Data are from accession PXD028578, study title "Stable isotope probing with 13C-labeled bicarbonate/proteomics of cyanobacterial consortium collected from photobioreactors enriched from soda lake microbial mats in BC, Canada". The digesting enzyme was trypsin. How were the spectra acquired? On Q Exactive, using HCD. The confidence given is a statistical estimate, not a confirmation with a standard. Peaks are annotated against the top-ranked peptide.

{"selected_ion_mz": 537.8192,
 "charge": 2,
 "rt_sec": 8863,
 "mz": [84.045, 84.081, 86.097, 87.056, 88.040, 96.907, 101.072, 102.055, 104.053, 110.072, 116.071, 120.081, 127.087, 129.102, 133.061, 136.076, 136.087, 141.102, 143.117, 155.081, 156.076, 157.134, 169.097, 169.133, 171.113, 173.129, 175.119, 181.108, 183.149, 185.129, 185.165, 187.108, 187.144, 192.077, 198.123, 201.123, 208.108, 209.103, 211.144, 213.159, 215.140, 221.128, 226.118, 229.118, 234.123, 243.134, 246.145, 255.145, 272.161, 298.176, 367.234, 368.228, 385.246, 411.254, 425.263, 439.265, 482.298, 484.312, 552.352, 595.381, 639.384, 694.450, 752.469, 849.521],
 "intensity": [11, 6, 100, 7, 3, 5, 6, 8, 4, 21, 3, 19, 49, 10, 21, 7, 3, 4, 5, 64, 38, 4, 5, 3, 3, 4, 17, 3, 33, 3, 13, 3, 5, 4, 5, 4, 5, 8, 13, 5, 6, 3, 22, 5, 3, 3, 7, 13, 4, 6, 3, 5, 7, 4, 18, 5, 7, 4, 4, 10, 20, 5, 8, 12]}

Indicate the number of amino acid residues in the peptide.
It has 11 residues.

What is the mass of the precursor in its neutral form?
1073.624 Da. Working: subtract the proton mass 1.00728 from the m/z, then multiply by 2.

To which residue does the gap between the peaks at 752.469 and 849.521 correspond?
Spacing 97.052 -> proline (P), residue mass 97.053.

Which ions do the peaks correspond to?
156.076 → y1
255.145 → y2
368.228 → y3
439.265 → y4
552.352 → y5
639.384 → y6
752.469 → y7
849.521 → y8
425.263 → y8 2+
155.081 → b2
226.118 → b3
208.108 → b3-H2O
127.087 → a2
198.123 → a3
141.102 → int. PA-CO
157.134 → int. LA-CO
169.097 → int. PA
173.129 → int. LS-CO
183.149 → int. PL-CO
185.129 → int. LA
185.165 → int. LV-CO
201.123 → int. LS
211.144 → int. PL
213.159 → int. LV
272.161 → int. SLA
298.176 → int. PLS
385.246 → int. LSLA
482.298 → int. PLSLA
595.381 → int. PLSLAL
86.097 → imm L/I
110.072 → imm H

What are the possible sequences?
GPAPLSLALVH 0.99

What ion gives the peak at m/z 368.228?
The peak at m/z 368.228 comes from y3, that is, the last 3 residues (LVH), charge 1+.

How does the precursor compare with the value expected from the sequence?
m/z (calc) = 537.8189; error = +0.5 ppm.

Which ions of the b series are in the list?
b2 and b3.

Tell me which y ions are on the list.
y1, y2, y3, y4, y5, y6, y7 and y8.